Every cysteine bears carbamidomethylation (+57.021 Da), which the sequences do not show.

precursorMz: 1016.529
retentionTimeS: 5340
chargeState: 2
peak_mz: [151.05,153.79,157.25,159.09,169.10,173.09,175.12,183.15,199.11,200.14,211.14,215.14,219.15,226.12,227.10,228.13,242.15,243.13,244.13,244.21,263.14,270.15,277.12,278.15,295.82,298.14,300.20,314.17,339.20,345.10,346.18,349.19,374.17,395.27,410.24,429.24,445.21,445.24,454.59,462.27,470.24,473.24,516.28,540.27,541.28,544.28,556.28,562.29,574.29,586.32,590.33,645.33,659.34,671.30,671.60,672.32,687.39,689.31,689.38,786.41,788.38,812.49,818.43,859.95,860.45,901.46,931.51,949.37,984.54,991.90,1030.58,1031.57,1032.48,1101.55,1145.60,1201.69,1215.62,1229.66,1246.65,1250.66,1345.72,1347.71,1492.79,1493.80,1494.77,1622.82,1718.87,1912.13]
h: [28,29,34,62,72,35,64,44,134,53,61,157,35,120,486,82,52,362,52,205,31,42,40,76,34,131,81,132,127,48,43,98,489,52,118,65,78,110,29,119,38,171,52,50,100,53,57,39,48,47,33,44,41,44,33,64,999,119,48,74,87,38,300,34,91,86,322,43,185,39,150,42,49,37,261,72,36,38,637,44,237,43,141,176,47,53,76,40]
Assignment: IEAPEFVTDVLMPQLAMK
Conf.: 99%
Modified residues: none | Chemical formula: C92H150N20O27S2 | Calculated mass: 2031.0421 Da | Organism: Entamoeba histolytica | Observed mass: 2031.043 Da
Interpreted peaks:
m/z 278.15: y2
m/z 349.19: y3
m/z 462.27: y4
m/z 590.33: y5
m/z 687.39: y6
m/z 818.43: y7
m/z 931.51: y8
m/z 1030.58: y9
m/z 1145.60: y10
m/z 1246.65: y11
m/z 1345.72: y12
m/z 1492.79: y13
m/z 1718.87: y15
m/z 859.95: y15 2+
m/z 243.13: b2
m/z 314.17: b3
m/z 540.27: b5
m/z 786.41: b7
m/z 1101.55: b10
m/z 445.24: y4-NH3
m/z 215.14: a2
m/z 169.10: AP internal
m/z 199.11: PE-CO internal
m/z 226.12: PQ internal
m/z 227.10: PE internal
m/z 242.15: QL internal
m/z 277.12: EF internal
m/z 298.14: EAP internal
m/z 339.20: PQL internal
m/z 374.17: PEF internal
m/z 410.24: PQLA internal
m/z 429.24: TDVL internal
m/z 445.21: APEF internal
m/z 470.24: LMPQ internal
m/z 473.24: PEFV internal
m/z 541.28: PQLAM internal
m/z 574.29: PEFVT internal
m/z 689.31: PEFVTD internal
m/z 1493.80: y13 iso1

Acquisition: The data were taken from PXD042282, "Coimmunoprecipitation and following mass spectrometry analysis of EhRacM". Source organism: Entamoeba histolytica HM-1:IMSS. The peptides come from proteins digested with trypsin. Spectra from Orbitrap Fusion Lumos.